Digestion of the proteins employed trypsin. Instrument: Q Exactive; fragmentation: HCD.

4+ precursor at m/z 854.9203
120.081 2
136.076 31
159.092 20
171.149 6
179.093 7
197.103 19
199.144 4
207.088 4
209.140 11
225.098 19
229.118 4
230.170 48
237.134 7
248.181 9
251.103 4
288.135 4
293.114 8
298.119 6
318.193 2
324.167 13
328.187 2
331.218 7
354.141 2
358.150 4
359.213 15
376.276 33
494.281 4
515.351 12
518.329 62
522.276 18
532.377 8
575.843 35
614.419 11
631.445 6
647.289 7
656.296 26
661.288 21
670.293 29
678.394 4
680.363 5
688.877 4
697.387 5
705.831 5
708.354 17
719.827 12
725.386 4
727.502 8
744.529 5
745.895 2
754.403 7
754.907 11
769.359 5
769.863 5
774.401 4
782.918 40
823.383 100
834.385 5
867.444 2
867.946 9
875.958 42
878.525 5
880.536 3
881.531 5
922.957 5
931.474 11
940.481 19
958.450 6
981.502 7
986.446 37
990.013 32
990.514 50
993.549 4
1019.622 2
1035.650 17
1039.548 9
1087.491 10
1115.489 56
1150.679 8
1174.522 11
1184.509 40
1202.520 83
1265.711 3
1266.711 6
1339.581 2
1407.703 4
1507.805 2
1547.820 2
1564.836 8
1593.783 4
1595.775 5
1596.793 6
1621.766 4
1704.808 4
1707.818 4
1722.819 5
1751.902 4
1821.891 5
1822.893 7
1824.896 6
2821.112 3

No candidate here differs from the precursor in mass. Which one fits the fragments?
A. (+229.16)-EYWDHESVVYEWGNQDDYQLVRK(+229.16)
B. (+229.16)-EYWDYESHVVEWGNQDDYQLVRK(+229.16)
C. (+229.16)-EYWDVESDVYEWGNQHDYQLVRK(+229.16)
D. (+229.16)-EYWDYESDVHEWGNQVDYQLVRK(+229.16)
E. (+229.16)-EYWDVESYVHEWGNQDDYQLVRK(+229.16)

B
Counting the matched b and y ions gives 21 for A, 29 for B, 12 for C, 15 for D and 21 for E.

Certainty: 0.99
Peak identities:
* 376.276 = y1
* 532.377 = y2
* 631.445 = y3
* 744.529 = y4
* 1035.650 = y6
* 518.329 = y6 2+
* 1150.679 = y7
* 575.843 = y7 2+
* 1265.711 = y8
* 697.387 = y9 2+
* 1507.805 = y10
* 754.403 = y10 2+
* 1564.836 = y11
* 782.918 = y11 2+
* 875.958 = y12 2+
* 940.481 = y13 2+
* 990.013 = y14 2+
* 1039.548 = y15 2+
* 359.213 = b1
* 522.276 = b2
* 708.354 = b3
* 823.383 = b4
* 986.446 = b5
* 1115.489 = b6
* 1202.520 = b7
* 1339.581 = b8
* 670.293 = b8 2+
* 719.827 = b9 2+
* 769.359 = b10 2+
* 515.351 = y2-NH3
* 614.419 = y3-NH3
* 727.502 = y4-NH3
* 688.877 = y9-NH3 2+
* 745.895 = y10-NH3 2+
* 774.401 = y11-NH3 2+
* 867.444 = y12-NH3 2+
* 931.474 = y13-H2O 2+
* 981.502 = y14-NH3 2+
* 1184.509 = b7-H2O
* 661.288 = b8-H2O 2+
* 331.218 = a1
* 494.281 = a2
* 680.363 = a3
* 958.450 = a5
* 1087.491 = a6
* 1174.522 = a7
* 171.149 = int VV-CO
* 197.103 = int SH-CO
* 199.144 = int VV
* 207.088 = int SH-H2O
* 209.140 = int HV-CO
* 225.098 = int SH
* 229.118 = int VE
* 237.134 = int HV
* 293.114 = int YE
* 324.167 = int SHV
* 328.187 = int VVE
* 354.141 = int ESH
* 358.150 = int WGN
* 136.076 = Imm-Y
* 159.092 = Imm-W
* 230.170 = intact tag
* 754.907 = y10 2+ iso1
* 769.863 = b10 2+ iso1
* 990.514 = y14 2+ iso1